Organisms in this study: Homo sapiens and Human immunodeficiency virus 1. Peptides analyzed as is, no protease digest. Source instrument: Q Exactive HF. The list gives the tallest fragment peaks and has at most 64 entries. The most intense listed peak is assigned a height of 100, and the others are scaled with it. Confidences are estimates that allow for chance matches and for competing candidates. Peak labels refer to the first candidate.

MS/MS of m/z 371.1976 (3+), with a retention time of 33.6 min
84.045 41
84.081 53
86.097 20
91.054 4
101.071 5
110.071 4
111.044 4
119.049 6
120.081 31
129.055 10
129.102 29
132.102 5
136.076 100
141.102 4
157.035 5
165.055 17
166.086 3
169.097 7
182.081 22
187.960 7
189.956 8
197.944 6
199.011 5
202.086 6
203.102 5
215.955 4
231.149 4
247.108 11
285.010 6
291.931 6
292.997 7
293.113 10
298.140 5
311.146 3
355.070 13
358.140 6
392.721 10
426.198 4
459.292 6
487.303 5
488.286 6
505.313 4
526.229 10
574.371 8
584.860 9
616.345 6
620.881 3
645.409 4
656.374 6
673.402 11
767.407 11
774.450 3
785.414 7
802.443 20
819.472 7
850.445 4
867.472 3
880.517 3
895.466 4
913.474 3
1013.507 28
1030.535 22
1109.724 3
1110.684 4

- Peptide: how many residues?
  9 residues long.

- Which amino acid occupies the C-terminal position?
  Y (tyrosine).

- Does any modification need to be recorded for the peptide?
  None to report.

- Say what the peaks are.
  y1 at 182.081 | b4 at 505.313 | b6 at 673.402 | b7 at 802.443 | y2-NH3 at 293.113 | b4-H2O at 487.303 | b4-NH3 at 488.286 | b6-NH3 at 656.374 | b7-NH3 at 785.414 | b7-H2O++ at 392.721 | b8-NH3 at 913.474 | a6 at 645.409 | a7 at 774.450 | int PAE at 298.140 | int PAEQ at 426.198 | imm. E-H2O at 84.045 | imm. K-NH3 at 84.081 | imm. Q at 101.071 | imm. F at 120.081 | imm. Y at 136.076

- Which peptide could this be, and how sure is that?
  KTKFPAEQY
P(correct): 99%
Other possibilities: -

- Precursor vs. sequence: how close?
  Theory gives m/z 371.1976; the error is then 0.0 ppm.